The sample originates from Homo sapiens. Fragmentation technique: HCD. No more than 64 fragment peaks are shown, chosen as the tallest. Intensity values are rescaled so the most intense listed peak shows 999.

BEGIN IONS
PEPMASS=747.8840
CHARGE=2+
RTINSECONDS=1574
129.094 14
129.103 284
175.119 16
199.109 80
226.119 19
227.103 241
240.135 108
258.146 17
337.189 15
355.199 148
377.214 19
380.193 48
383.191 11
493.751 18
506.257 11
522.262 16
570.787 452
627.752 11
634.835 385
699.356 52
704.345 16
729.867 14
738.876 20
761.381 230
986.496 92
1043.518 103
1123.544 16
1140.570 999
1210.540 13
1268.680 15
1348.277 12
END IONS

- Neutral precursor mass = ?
  By the relation M = (m/z − 1.00728) × 2, M is 1493.753 Da.

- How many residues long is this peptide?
  Number of residues: 14.

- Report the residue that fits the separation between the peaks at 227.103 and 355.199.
  Taking the difference yields 128.096, in agreement with lysine (K), residue mass 128.095.

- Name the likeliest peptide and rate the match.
  PEKPGPQPSAETTR
Match confidence: 0.99

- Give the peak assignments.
  - y1, 175.119
- y3, 377.214
- y4, 506.257
- y7, 761.381
- y9, 986.496
- y9++, 493.751
- y10, 1043.518
- y10++, 522.262
- y11, 1140.570
- y11++, 570.787
- y12++, 634.835
- y13++, 699.356
- b2, 227.103
- b3, 355.199
- y11-NH3, 1123.544
- b3-H2O, 337.189
- a2, 199.109
- prec-H2O++, 738.876
- int. PQ, 226.119
- int. EK-H2O, 240.135
- int. EK, 258.146
- int. PGPQ, 380.193

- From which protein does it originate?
  Beta-arrestin-2 (ARRB2, P32121), residues 176 to 189.

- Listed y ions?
  y1, y3, y4, y7, y9, y10, y11, y12 and y13.

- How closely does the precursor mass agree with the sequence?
  We calculate m/z 747.8810, so the error is +4.0 ppm.